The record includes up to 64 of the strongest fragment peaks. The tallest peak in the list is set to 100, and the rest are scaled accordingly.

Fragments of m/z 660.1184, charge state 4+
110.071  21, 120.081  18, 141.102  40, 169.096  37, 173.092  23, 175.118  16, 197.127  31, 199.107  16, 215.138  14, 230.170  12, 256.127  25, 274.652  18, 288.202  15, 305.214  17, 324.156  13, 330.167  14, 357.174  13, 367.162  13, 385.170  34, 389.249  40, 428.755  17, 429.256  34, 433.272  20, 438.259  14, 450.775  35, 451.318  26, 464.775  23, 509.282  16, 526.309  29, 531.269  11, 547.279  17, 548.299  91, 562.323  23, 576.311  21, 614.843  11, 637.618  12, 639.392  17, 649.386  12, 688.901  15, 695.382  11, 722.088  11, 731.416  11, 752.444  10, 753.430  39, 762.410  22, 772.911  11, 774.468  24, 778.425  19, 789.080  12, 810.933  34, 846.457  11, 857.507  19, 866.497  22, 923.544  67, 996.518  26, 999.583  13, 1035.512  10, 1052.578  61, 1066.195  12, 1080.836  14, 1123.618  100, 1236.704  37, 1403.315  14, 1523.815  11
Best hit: (tmtpro)-QDLLTAAPASEIAEGLNLHTIR
Certainty: 99%
PTMs: a TMTpro tag on the N-terminus
Calculated monoisotopic mass: 2636.4458 Da
Precursor error: -0.5 ppm
Explained intensity: 63%
From protein: ADP-ribosylation factor-like protein 3 (ARL3, P36405)
Protein positions: 128-149
Taxon: Homo sapiens
Precursor neutral mass: 2636.444 Da
Assigned peaks:
110.071  21 H immonium, 120.081  18 unknown, 141.102  40 AP-CO internal, 169.096  37 AP internal, 173.092  23 TA internal, 175.118  16 y1+, 197.127  31 LT-H2O internal, 199.107  16 unknown, 215.138  14 LT internal, 230.170  12 unknown, 256.127  25 PAS internal, 274.652  18 unknown, 288.202  15 y2+, 305.214  17 tag ion, 324.156  13 unknown, 330.167  14 SEI internal, 357.174  13 unknown, 367.162  13 unknown, 385.170  34 PASE internal, 389.249  40 y3+, 428.755  17 unknown, 429.256  34 unknown, 433.272  20 b1+, 438.259  14 unknown, 450.775  35 unknown, 451.318  26 unknown, 464.775  23 unknown, 509.282  16 y4-NH3+, 526.309  29 y4+, 531.269  11 b2-NH3+, 547.279  17 unknown, 548.299  91 b2+, 562.323  23 unknown, 576.311  21 unknown, 614.843  11 unknown, 637.618  12 unknown, 639.392  17 y5+, 649.386  12 unknown, 688.901  15 unknown, 695.382  11 unknown, 722.088  11 unknown, 731.416  11 unknown, 752.444  10 unknown, 753.430  39 y6+, 762.410  22 y14++, 772.911  11 unknown, 774.468  24 b4+, 778.425  19 unknown, 789.080  12 unknown, 810.933  34 y15++, 846.457  11 y16++, 857.507  19 b5-H2O+, 866.497  22 unknown, 923.544  67 y8+, 996.518  26 unknown, 999.583  13 b7-H2O+, 1035.512  10 unknown, 1052.578  61 y9+, 1066.195  12 unknown, 1080.836  14 unknown, 1123.618  100 y10+, 1236.704  37 y11+, 1403.315  14 unknown, 1523.815  11 y14+

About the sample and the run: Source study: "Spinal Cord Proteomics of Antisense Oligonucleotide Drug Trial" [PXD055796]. Taxonomy: Homo sapiens. Sample conditions: run type: fraction series; material: spinal cord tissue; extract: high-pH reversed-phase peptide fraction; fraction: 86. The digesting enzyme was trypsin. Instrument: Orbitrap Astral (fragmentation by HCD).